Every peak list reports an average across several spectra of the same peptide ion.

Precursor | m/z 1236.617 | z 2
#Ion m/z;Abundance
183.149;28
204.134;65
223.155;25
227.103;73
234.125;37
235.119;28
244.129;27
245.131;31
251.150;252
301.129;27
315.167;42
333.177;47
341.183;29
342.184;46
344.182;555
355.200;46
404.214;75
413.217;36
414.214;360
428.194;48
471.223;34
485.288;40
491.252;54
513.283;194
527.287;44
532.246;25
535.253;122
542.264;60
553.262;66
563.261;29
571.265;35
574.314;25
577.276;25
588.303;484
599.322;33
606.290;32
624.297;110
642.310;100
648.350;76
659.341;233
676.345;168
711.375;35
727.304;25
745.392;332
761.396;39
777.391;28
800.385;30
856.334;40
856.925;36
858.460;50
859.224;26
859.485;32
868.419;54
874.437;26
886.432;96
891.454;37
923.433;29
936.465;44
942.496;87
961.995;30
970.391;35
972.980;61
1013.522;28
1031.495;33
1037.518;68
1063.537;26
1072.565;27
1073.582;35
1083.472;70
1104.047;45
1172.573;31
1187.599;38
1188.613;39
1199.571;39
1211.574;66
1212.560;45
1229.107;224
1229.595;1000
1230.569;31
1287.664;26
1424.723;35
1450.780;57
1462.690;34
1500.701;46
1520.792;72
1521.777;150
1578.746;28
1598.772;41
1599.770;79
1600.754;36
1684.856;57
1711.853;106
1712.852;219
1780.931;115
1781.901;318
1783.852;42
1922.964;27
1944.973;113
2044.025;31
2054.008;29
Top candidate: LHYVYP[+15.9949]YPHVDDVIPLMAEGK
Confidence: tentative
Runners-up: LHYVYPYP[+15.9949]HVDDVIPLMAEGK [speculative]; LHYVYPYPH[+15.9949]VDDVIPLMAEGK [speculative]
Positional isomers that this scan does not fully resolve.
Source protein: Ribosomal protein uS12 methylthiotransferase RimO (rimO, P0AEI4)
Protein positions: 235-255
Peak assignments (best match): 204.134 (y2) | 223.155 (a2) | 251.150 (b2) | 315.167 (y3-H2O) | 333.177 (y3) | 342.184 (internal PLM) | 404.214 (y4) | 413.217 (internal PLMA) | 414.214 (b3) | 485.288 (a4) | 513.283 (b4) | 535.253 (y5) | 542.264 (internal PLMAE) | 563.261 (internal HYVY) | 648.350 (a5) | 676.345 (b5) | 745.392 (y7) | 1031.495 (b8-H2O) | 1072.565 (y10) | 1073.582 (y10+i) | 1187.599 (y11) | 1188.613 (y11+i)

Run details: Sample organism: Escherichia coli. Ions fragmented via HCD.